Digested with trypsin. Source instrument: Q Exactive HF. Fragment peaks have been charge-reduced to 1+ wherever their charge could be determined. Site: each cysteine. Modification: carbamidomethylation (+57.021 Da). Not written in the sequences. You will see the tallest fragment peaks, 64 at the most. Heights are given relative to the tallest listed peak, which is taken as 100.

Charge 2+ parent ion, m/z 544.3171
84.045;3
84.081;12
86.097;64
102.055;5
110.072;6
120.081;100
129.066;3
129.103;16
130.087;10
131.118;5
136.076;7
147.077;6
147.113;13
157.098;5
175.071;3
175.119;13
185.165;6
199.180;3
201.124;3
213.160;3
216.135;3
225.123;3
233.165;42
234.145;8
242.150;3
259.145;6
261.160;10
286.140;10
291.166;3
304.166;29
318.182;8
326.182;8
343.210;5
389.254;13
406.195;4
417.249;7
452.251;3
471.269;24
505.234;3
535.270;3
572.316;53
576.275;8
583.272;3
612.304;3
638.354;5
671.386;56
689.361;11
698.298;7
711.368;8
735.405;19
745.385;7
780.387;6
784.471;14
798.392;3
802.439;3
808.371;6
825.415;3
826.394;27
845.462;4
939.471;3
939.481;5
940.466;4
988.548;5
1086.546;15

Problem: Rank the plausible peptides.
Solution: VGFIVTGAPAR
Assignment confidence: confident

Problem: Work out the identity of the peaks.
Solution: imm. L/I (86.097), imm. F (120.081), GA internal (129.066), a2 (129.103), b2 (157.098), y1 (175.119), IV-CO internal (185.165), VT internal (201.124), IV internal (213.160), FI-CO internal (233.165), FI internal (261.160), b3 (304.166), GFI internal (318.182), y3-NH3 (326.182), y3 (343.210), a4 (389.254), b4 (417.249), y5 (471.269), y6 (572.316), y7 (671.386), y8 (784.471)

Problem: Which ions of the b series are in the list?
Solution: b2, b3 and b4.

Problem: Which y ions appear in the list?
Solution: y1, y3, y5, y6, y7 and y8.

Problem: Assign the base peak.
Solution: The signal at m/z 120.081 corresponds to imm. F, namely the immonium ion of phenylalanine.

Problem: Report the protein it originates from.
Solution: Aminomethyltransferase (SMACR_04291, A0A8S9A1M3), residues 382 to 392.